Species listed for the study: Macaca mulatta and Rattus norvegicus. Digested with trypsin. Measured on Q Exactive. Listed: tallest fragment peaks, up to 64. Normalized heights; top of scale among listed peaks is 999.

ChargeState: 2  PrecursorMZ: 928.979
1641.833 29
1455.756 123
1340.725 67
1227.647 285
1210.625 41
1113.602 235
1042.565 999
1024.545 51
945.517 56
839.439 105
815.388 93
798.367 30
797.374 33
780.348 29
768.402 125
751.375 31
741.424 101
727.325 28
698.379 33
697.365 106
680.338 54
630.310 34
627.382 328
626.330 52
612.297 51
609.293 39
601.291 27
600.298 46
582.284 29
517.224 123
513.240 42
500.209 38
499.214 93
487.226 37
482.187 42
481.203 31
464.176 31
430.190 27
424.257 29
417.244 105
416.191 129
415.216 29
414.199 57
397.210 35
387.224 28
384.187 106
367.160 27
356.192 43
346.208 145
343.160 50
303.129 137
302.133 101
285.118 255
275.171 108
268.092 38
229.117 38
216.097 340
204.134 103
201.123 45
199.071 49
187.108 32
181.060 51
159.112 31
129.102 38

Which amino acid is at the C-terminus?
Lysine, symbol K.

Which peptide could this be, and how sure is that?
SQSVDINAPGFNPLAAAGK
Chance of being right: 0.99
Next best: -

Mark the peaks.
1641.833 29 n/a
1455.756 123 y15+
1340.725 67 y14+
1227.647 285 y13+
1210.625 41 y13-NH3+
1113.602 235 y12+
1042.565 999 y11+
1024.545 51 n/a
945.517 56 y10+
839.439 105 n/a
815.388 93 b8+
798.367 30 b8-NH3+
797.374 33 b8-H2O+
780.348 29 n/a
768.402 125 n/a
751.375 31 n/a
741.424 101 y8+
727.325 28 b7-NH3+
698.379 33 n/a
697.365 106 n/a
680.338 54 n/a
630.310 34 b6+
627.382 328 y7+
626.330 52 int(PGFNPL)
612.297 51 b6-H2O+
609.293 39 n/a
601.291 27 n/a
600.298 46 n/a
582.284 29 n/a
517.224 123 b5+
513.240 42 n/a
500.209 38 n/a
499.214 93 b5-H2O+
487.226 37 n/a
482.187 42 n/a
481.203 31 n/a
464.176 31 n/a
430.190 27 int(QSVD)
424.257 29 int(PLAAA)
417.244 105 y5+
416.191 129 int(PGFN)
415.216 29 int(SVDI)
414.199 57 int(DINA)
397.210 35 n/a
387.224 28 n/a
384.187 106 b4-H2O+
367.160 27 n/a
356.192 43 n/a
346.208 145 y4+
343.160 50 int(DIN)
303.129 137 b3+
302.133 101 int(SVD)
285.118 255 b3-H2O+
275.171 108 y3+
268.092 38 n/a
229.117 38 int(DI)
216.097 340 b2+
204.134 103 y2+
201.123 45 int(DI-CO)
199.071 49 b2-NH3+
187.108 32 y2-NH3+
181.060 51 n/a
159.112 31 n/a
129.102 38 y1-H2O+

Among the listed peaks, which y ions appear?
y2, y3, y4, y5, y7, y8, y10, y11, y12, y13, y14 and y15.